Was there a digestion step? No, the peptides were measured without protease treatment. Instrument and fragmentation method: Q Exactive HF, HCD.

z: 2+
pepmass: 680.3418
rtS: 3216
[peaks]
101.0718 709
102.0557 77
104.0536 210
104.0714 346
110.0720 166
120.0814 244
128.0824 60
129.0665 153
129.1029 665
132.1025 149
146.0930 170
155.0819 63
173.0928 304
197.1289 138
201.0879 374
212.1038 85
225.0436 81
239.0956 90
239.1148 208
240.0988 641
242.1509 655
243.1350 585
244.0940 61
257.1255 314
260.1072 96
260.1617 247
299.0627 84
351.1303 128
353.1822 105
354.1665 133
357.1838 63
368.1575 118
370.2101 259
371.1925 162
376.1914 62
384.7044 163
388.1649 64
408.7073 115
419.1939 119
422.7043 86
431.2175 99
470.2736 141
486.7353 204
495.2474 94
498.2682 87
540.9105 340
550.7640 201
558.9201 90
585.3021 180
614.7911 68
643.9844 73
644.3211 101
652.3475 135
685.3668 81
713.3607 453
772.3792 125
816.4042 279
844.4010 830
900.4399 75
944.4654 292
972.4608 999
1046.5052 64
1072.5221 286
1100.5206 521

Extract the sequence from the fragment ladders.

The precursor, m/z 680.3418 with charge state 2+, has neutral mass 1358.669 Da.

y ladder, starting at 19.018 for water plus a proton, read from the C-terminus:
y1 132.1025: +113.0847 = L/I
y2 260.1617: +128.0592 = Q
y ion 1046.5052: +786.3435 = a gap that this step does not resolve
From the last y ion up to MH+: 313.17 = a gap that this step does not resolve

The b-ion series, read from the N-terminus, with a start of 1.007 (one proton):
b2 201.0879: +200.0806 = tentatively A + E, or C + P, order unknown
b4 470.2736: +269.1857 = tentatively L/I + R, order unknown
b5 585.3021: +115.0285 = D
b6 713.3607: +128.0586 = Q
b7 844.4010: +131.0403 = M
b8 972.4608: +128.0598 = Q
b9 1100.5206: +128.0598 = Q
Difference between MH+ less water and the last b ion: 241.15 = tentatively L/I + Q, order unknown

Given the precursor mass, the b ion at 201.0879 and the y ion at 1046.5052 break bonds that are 113.09 apart: L/I
Given the precursor mass, the b ion at 470.2736 and the y ion at 1046.5052 break bonds that are 156.10 apart: R

From these steps alone: [200.0806 Da]LRDQMQQQL. Leu and Ile weigh the same, so both are written L.

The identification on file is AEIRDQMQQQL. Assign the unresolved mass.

200.0806: AE, 200.080 by calculation
Peptide mass: 1358.661 Da (calculated).

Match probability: 99%
Peaks accounted for: 101.07 [imm Q]; 102.06 [imm E]; 104.05 [imm M]; 132.10 [y(1)]; 173.09 [a(2)]; 201.09 [b(2)]; 242.15 [y(2)-H2O]; 243.14 [y(2)-NH3]; 244.09 [int(DQ)]; 257.13 [int(QQ)]; 260.11 [int(QM)]; 260.16 [y(2)]; 357.18 [b(6)++]; 370.21 [y(3)-H2O]; 371.19 [y(3)-NH3]; 388.16 [int(QMQ)]; 422.70 [b(7)++]; 470.27 [b(4)]; 486.74 [b(8)++]; 498.27 [y(4)-H2O]; 550.76 [b(9)++]; 585.30 [b(5)]; 614.79 [b(10)++]; 685.37 [a(6)]; 713.36 [b(6)]; 816.40 [a(7)]; 844.40 [b(7)]; 944.47 [a(8)]; 972.46 [b(8)]; 1046.51 [y(8)]; 1072.52 [a(9)]; 1100.52 [b(9)]